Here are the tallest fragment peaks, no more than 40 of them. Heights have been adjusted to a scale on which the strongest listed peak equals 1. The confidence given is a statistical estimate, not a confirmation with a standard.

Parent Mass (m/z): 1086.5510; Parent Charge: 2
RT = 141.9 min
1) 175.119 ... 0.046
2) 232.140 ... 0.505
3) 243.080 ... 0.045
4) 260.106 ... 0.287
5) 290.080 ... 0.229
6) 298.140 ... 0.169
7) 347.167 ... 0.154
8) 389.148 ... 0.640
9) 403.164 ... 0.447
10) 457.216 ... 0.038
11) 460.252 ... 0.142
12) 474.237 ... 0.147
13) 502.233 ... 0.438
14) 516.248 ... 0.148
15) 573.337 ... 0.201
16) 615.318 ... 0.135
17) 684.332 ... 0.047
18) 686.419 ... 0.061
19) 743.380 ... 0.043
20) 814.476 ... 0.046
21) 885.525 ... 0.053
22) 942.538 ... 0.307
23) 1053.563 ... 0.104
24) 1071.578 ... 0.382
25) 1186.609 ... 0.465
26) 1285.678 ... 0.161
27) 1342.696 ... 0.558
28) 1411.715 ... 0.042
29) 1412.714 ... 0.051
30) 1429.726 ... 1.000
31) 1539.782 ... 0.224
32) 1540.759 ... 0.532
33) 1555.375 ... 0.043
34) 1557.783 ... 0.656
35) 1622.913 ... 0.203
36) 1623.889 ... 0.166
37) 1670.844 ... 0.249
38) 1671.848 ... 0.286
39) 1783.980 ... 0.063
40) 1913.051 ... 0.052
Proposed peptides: none found
Measured neutral mass: 2171.087 Da

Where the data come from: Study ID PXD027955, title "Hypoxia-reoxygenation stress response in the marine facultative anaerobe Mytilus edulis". The biological material was derived from Mytilus edulis. Conditions of this sample: material: digestive gland mitochondria; extract: phosphoprotein enrichment; treatment: hypoxia-reoxygenation (10 min anoxia, 15 min reoxygenation). Cleaved with trypsin. Spectra from Q Exactive.